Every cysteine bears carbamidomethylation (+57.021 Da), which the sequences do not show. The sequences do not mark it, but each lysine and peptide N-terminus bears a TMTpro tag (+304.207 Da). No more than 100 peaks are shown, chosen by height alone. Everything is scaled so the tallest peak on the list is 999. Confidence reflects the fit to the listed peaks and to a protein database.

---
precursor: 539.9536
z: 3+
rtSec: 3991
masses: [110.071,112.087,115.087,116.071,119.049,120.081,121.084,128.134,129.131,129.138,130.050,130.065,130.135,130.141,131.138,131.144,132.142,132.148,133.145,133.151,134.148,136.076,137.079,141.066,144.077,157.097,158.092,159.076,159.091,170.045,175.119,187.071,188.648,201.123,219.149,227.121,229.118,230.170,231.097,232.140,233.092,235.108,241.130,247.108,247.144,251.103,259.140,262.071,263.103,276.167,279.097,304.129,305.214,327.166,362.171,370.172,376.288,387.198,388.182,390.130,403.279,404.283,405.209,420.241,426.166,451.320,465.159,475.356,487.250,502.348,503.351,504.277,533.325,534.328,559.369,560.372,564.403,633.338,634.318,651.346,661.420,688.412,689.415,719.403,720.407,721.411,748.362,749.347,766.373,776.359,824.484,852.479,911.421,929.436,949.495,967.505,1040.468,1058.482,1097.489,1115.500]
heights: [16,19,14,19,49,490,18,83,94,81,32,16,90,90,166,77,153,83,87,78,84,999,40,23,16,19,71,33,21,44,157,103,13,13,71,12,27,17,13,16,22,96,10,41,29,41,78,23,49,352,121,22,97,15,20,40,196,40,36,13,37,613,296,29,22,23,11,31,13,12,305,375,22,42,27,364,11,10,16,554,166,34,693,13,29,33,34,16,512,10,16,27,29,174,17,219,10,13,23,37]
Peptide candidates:
- VVGEYDFVETR	firm
PTMs: only the fixed ones | Chemical formula: C67[13C]7H113N15[15N]2O23 | Monoisotopic mass: 1616.8371 Da | Precursor error: +1.2 ppm | Bonds covered: 10 of 10 | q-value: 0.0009 | From protein: Aminopeptidase (Npepps, F1M9V7) | Residues: 250-260
Interpreted peaks: immonium R-NH3 at 112.087 | immonium F at 120.081 | immonium F M+1 at 121.084 | tag reporter at 128.134 | tag reporter at 129.131 | tag reporter at 129.138 | tag reporter at 130.135 | tag reporter at 130.141 | tag reporter at 131.138 | tag reporter at 131.144 | tag reporter at 132.142 | tag reporter at 132.148 | tag reporter at 133.145 | tag reporter at 133.151 | tag reporter at 134.148 | immonium Y at 136.076 | immonium Y M+1 at 137.079 | internal VG at 157.097 | y1-NH3+ at 158.092 | internal GE-CO at 159.076 | y1+ at 175.119 | internal GE at 187.071 | internal VE-CO at 201.123 | internal FV-CO at 219.149 | internal VE at 229.118 | internal ET at 231.097 | internal DF-CO at 235.108 | internal FV at 247.144 | internal YD-CO at 251.103 | y2-NH3+ at 259.140 | internal DF at 263.103 | y2+ at 276.167 | internal YD at 279.097 | whole tag at 305.214 | internal DFV at 362.171 | a1+ at 376.288 | y3-H2O+ at 387.198 | y3-NH3+ at 388.182 | b1+ at 404.283 | y3+ at 405.209 | internal YDF at 426.166 | internal GEYD at 465.159 | a2+ at 475.356 | y4-NH3+ at 487.250 | b2+ at 503.351 | y4+ at 504.277 | b3+ at 560.372 | y5-H2O+ at 633.338 | y5-NH3+ at 634.318 | y5+ at 651.346 | a4+ at 661.420 | b4+ at 689.415 | y6-H2O+ at 748.362 | y6-NH3+ at 749.347 | y6+ at 766.373 | a5+ at 824.484 | b5+ at 852.479 | y7-H2O+ at 911.421 | y7+ at 929.436 | b6-H2O+ at 949.495 | b6+ at 967.505 | y8-H2O+ at 1040.468 | y8+ at 1058.482 | y9-H2O+ at 1097.489 | y9+ at 1115.500

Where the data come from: The origin of the sample is Rattus norvegicus. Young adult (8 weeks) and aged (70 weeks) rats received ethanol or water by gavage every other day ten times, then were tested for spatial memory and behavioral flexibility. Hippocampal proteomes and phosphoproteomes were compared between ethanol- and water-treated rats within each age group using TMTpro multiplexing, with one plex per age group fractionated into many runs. Recorded for this sample: material: hippocampus; time: aged (70 weeks old at start); tmt mix: ethanol gavage and water gavage rats; fraction: 16. The protease here was trypsin. Data were collected on Q Exactive HF.